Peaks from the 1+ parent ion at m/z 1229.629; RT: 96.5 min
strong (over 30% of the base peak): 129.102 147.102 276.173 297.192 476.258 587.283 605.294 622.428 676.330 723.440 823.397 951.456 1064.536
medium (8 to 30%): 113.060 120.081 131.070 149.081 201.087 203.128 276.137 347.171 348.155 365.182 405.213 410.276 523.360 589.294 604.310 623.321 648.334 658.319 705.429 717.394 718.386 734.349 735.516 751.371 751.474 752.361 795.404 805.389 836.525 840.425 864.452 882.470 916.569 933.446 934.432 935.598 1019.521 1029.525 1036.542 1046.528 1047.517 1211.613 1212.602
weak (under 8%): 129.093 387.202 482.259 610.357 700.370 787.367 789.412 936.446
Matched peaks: y7 882.470, b2 +AE 201.087, b3 +F 348.155, b5 +KE 605.294, b6 +A 676.330, b7 +F 823.397, b8 +Q 951.456, b9 +L 1064.536, y7-H2O 864.452, b5-H2O 587.283, b6-H2O 658.319, b7-H2O 805.389, b8-H2O 933.446, b8-NH3 934.432, b9-H2O 1046.528, b9-NH3 1047.517, a6 648.334, a7 795.404, a9 1036.542, precursor-H2O 1211.613, precursor-NH3 1212.602, internal-FK 276.173, internal-AFQ 347.171, internal-EFK-H2O 387.202, internal-EFK 405.213, immonium F 120.081
Peptide matches: {"AEFKEAFQLF": "probable, 90%"}
Modifications: none
Formula: C60H84N12O16
Theoretical neutral mass: 1228.6128 Da
Share of listed intensity explained: 54%
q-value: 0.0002
From protein: Myosin light polypeptide 6 (MYL6, P60660)
Location: 10-19
Protein's organism: Homo sapiens
Order not shown by the fragments: A1-E2, K4-E5

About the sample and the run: Organism of origin: Homo sapiens. Sample conditions: strain: HMy2.C1R transfected with HLA-B*40:02; material: B lymphoblastoid cells; extract: HLA class I-bound peptides (W6/32 immunoaffinity, acid elution). Enzyme: none (no digestion step). Spectra were acquired by HCD fragmentation; the instrument was Q Exactive.